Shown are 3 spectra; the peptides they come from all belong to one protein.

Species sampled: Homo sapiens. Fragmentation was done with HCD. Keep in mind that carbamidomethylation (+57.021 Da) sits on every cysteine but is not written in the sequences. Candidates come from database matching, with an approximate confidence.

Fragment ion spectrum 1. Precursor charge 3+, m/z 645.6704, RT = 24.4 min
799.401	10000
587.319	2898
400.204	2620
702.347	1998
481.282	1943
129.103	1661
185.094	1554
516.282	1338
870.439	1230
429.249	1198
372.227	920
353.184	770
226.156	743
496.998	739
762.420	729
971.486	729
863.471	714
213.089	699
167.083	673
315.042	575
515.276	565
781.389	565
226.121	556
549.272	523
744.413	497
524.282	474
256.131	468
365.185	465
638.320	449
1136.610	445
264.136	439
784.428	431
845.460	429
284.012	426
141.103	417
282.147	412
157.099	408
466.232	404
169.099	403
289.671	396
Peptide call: KPSPAPPSTTTAPDASGPQK (confidence 0.99)
Labelled peaks:
799.401  y8+
587.319  y6+
400.204  y8++
702.347  y7+
481.282  b5+
129.103  y1-H2O+
185.094  int(PS)
516.282  y5+
870.439  y9+
429.249  y4+
372.227  y3+
353.184  int(PSPA)
226.156  b2+
762.420  b8+
971.486  y10+
863.471  b9+
213.089  int(PD)
167.083  int(PS-H2O)
781.389  y8-H2O+
226.121  int(PQ)
744.413  b8-H2O+
524.282  b11-H2O++
256.131  int(SPA)
1136.610  b12+
264.136  int(PSP-H2O)
845.460  b9-H2O+
141.103  int(PA-CO)
282.147  int(PSP)
157.099  b3++
169.099  int(PA)
289.671  b6++

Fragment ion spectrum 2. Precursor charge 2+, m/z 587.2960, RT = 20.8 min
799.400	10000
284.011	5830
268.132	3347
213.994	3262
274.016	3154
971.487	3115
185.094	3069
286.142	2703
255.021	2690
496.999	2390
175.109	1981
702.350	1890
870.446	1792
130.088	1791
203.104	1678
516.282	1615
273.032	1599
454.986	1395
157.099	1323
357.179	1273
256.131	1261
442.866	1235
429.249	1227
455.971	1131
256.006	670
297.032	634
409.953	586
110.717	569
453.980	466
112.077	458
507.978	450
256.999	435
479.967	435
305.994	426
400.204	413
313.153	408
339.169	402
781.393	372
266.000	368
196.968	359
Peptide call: TTTAPDASGPQK (confidence 0.99)
Labelled peaks:
799.400  y8+
971.487  y10+
185.094  b2-H2O+
286.142  b3-H2O+
175.109  a2+
702.350  y7+
870.446  y9+
130.088  y1-NH3+
203.104  b2+
516.282  y5+
357.179  b4-H2O+
429.249  y4+
400.204  y8++
313.153  int(ASGP)
781.393  y8-H2O+

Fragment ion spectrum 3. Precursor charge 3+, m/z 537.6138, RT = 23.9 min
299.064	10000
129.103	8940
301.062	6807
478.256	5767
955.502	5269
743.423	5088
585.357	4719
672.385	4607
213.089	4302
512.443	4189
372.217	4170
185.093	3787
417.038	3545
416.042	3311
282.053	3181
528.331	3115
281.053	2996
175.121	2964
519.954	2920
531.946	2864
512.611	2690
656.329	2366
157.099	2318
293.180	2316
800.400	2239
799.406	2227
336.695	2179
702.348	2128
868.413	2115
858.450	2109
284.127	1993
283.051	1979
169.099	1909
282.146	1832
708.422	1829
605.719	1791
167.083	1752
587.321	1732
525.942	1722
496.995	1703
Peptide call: PPSTTTAPDASGPQKR (confidence 0.95)
Labelled peaks:
478.256  y9++
955.502  y9+
743.423  y7+
585.357  y5+
672.385  y6+
372.217  y7++
528.331  y4+
175.121  y1+
656.329  b7+
293.180  y5++
336.695  y6++
868.413  b9+
858.450  y8+
284.127  int(APD)
282.146  b3+

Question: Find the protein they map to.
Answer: Peroxisomal biogenesis factor 19 (PEX19, P40855).

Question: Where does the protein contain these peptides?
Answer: KPSPAPPSTTTAPDASGPQK (33-52), PPSTTTAPDASGPQKR (38-53), TTTAPDASGPQK (41-52).

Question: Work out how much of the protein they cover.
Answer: 21 of 299 residues (7%).